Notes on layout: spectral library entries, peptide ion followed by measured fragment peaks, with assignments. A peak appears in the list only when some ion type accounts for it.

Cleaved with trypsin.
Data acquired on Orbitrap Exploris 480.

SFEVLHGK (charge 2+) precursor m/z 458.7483
207.113 100.0 = a2
682.388 66.4 = y6
129.102 35.5 = y1-H2O
147.113 30.9 = y1
110.071 30.4 = immonium H
341.194 29.9 = y3
120.081 24.6 = immonium F
553.345 22.8 = y5
454.277 16.8 = y4
664.380 15.8 = y6-H2O
235.107 15.4 = b2
130.086 15.3 = y1-NH3
204.134 7.8 = y2
479.262 7.1 = EVLH internal
Confidence in the match: very high

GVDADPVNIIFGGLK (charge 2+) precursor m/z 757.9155
1057.640 100.0 = y10
129.102 28.0 = a2
861.518 27.1 = y8
272.124 21.3 = b3
521.308 20.1 = y5
1172.666 19.6 = y11
634.392 17.2 = y6
157.097 14.3 = b2
302.098 12.3 = DAD internal
960.587 9.6 = y9
187.071 9.0 = DA internal
1358.729 9.0 = y13
747.475 8.7 = y7
374.239 8.4 = y4
424.255 8.3 = PVNI internal
1243.706 6.8 = y12
311.172 6.7 = PVN internal
169.133 5.6 = PV-CO internal
537.339 4.4 = PVNII internal
458.188 4.1 = b5
200.139 4.1 = NI-CO internal
159.076 4.0 = DA-CO internal
343.161 3.8 = b4
228.135 3.1 = NI internal
315.167 2.9 = a4
197.129 2.7 = PV internal
684.409 2.3 = PVNIIF internal
440.178 2.1 = b5-H2O
147.113 1.8 = y1
1040.616 1.7 = y10-NH3
341.218 1.6 = NII internal
317.218 1.6 = y3
488.287 1.5 = NIIF internal
426.198 1.3 = DPVN internal
844.492 1.3 = y8-NH3
430.193 1.3 = a5
215.102 1.2 = VD internal
375.204 1.2 = IFGG internal
Confidence in the match: very high

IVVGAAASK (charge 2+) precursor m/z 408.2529
603.345 100.0 = y7
185.165 61.6 = a2
504.277 39.6 = y6
213.160 24.4 = b2
129.102 22.6 = y1-H2O
702.416 20.7 = y8
234.145 11.7 = y2
305.182 11.7 = y3
147.113 11.2 = y1
376.219 7.9 = y4
271.140 7.9 = GAAA internal
447.256 6.1 = y5
299.172 6.0 = VGAA internal
585.334 5.5 = y7-H2O
130.086 5.0 = y1-NH3
171.149 4.7 = VV-CO internal
228.135 4.2 = VGA internal
200.103 3.6 = GAA internal
157.097 3.1 = VG internal
199.144 1.9 = VV internal
Confidence in the match: very high

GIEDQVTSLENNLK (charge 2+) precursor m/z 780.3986
918.489 100.0 = y8
1017.558 39.3 = y9
143.118 37.6 = a2
817.441 36.1 = y7
171.113 21.0 = b2
1260.644 20.6 = y11
617.326 18.7 = y5
730.410 15.5 = y6
488.283 15.1 = y4
355.125 11.4 = EDQ-H2O internal
129.102 11.2 = y1-H2O
515.246 10.6 = a5
1145.618 10.1 = y10
147.113 10.0 = y1
1128.591 9.5 = y10-NH3
244.093 9.2 = DQ internal
373.136 8.9 = EDQ internal
1389.686 7.8 = y12
374.240 7.4 = y3
300.156 6.0 = b3
901.457 5.8 = y8-NH3
201.124 5.7 = VT internal
543.240 5.4 = b5
130.086 5.0 = y1-NH3
415.180 4.9 = b4
228.135 4.6 = QV internal
227.067 4.3 = ED-H2O internal
471.258 4.3 = y4-NH3
245.078 4.2 = ED internal
343.161 4.2 = DQV internal
900.478 4.1 = y8-H2O
1372.671 3.9 = y12-NH3
444.211 3.8 = DQVT internal
1243.624 3.7 = y11-NH3
Confidence in the match: very high